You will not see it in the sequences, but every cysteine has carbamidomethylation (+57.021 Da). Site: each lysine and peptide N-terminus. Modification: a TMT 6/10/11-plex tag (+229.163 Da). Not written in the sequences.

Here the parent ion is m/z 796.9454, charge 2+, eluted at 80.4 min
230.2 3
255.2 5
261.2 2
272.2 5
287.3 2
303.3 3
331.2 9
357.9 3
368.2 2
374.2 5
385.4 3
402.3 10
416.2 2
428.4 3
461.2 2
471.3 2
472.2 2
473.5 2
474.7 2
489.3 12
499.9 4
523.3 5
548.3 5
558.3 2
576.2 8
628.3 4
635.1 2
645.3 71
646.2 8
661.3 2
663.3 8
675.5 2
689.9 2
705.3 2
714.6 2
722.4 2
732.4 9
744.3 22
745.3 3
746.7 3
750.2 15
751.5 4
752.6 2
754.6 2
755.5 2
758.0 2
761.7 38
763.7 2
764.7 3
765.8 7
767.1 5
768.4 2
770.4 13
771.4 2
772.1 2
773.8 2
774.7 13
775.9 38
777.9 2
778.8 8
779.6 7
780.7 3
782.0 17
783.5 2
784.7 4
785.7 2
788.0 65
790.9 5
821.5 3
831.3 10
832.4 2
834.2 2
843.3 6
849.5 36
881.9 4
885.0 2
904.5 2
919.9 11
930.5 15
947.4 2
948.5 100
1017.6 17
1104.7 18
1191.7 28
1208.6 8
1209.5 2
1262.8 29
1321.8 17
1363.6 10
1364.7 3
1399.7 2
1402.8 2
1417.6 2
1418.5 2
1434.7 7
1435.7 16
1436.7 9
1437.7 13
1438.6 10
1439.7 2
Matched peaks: 255.2 (y2-NH3), 272.2 (y2), 303.3 (a1), 331.2 (b1), 368.2 (y3-NH3), 374.2 (a2), 385.4 (y3), 402.3 (b2), 461.2 (a3), 489.3 (b3), 558.3 (b4-H2O), 576.2 (b4), 645.3 (y5), 646.2 (y5 13C), 663.3 (b5), 732.4 (b6-H2O), 744.3 (y6), 745.3 (y6 13C), 750.2 (b6), 788.0 (p-H2O²⁺), 821.5 (a7), 831.3 (b7-H2O), 832.4 (b7-H2O 13C), 849.5 (b7), 930.5 (y8 or b8-H2O), 948.5 (b8), 1017.6 (y9), 1104.7 (y10), 1191.7 (y11), 1208.6 (b10), 1209.5 (b10 13C), 1262.8 (y12), 1321.8 (b11)
Proposed peptide: TASSSSVVPYLPR
Match confidence: 99%
Molecular formula: C68[13C]4H118N17[15N]O22 | Calculated monoisotopic mass: 1591.8773 Da | Mass error: -0.6 ppm | Cleavages seen: 10 of 12 | Precursor neutral mass: 1591.876 Da

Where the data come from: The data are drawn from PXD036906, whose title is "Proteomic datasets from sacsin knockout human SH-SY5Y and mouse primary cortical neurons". Material from Mus musculus was analysed. Enzymatic digestion was performed using trypsin. For these spectra the fragmentation method was CID. Fragment m/z values are accurate only to about 0.5.